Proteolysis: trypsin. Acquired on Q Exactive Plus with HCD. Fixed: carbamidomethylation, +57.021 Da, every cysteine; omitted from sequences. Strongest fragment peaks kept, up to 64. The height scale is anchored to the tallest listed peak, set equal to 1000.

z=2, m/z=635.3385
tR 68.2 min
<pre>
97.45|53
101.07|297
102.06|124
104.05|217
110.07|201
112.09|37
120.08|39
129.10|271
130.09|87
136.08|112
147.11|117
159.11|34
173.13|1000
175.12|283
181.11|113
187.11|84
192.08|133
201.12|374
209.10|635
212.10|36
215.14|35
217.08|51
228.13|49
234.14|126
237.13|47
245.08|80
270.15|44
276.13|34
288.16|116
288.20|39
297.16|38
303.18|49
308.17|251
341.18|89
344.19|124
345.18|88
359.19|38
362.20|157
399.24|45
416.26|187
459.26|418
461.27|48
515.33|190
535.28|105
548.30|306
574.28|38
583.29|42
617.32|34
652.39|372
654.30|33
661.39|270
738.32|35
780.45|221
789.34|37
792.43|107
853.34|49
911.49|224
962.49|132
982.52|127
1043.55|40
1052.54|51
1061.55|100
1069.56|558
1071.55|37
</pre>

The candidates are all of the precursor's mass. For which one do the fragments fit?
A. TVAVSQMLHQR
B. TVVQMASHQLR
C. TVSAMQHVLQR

Select C (TVSAMQHVLQR). Ion matches (b and y): 5 for A, 6 for B and 13 for C.

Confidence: 0.99
Fragment ions:
y1	175.12
y2	303.18
y3	416.26
y4	515.33
y5	652.39
y6	780.45
y7	911.49
y8	982.52
y9	1069.56
y9^2	535.28
b2	201.12
b3	288.16
b4	359.19
y3-NH3	399.24
y9-NH3	1052.54
b3-H2O	270.15
b4-H2O	341.18
b7-NH3	738.32
a2	173.13
internal VS-CO	159.11
internal VS	187.11
internal HV	237.13
imm Q	101.07
imm M	104.05
imm H	110.07
imm R-NH3	112.09